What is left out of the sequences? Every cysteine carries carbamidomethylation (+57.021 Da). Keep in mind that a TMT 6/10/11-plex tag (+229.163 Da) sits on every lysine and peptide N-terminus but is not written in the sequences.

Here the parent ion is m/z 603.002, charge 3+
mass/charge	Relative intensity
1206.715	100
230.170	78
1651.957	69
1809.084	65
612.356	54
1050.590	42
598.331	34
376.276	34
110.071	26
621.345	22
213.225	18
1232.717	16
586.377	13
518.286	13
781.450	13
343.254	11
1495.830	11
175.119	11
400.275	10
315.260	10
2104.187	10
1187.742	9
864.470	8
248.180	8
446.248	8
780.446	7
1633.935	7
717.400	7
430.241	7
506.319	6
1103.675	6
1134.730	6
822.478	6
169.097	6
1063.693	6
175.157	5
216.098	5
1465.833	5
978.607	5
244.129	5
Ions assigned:
230.170: tag ion
612.356: b4
598.331: y6
175.119: y1
400.275: b2
780.446: b6
430.241: y4
What it could be:
#1 GLPDPALSTQPAPASR, probability 0.90
Monoisotopic mass: 1805.9839 Da; Share of listed intensity explained: 26%; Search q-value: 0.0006; Precursor neutral mass: 1805.984 Da; Stretches of unproven order: G1-L2, P3-D4, P5-A6, L7-Q10, P11-A12, P13-S15

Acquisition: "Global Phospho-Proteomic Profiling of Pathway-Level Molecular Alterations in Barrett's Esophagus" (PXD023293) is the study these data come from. The sample comes from Homo sapiens. Experimental condition: material: esophageal biopsy; multiplexed: Barrett's esophagus, paired adjacent normal and non-Barrett's control biopsies. Protein digestion was performed with trypsin. The measurements were made on Q Exactive HF-X. These are deconvoluted peaks, so an ion of higher charge, the precursor included, can appear at its 1+ m/z.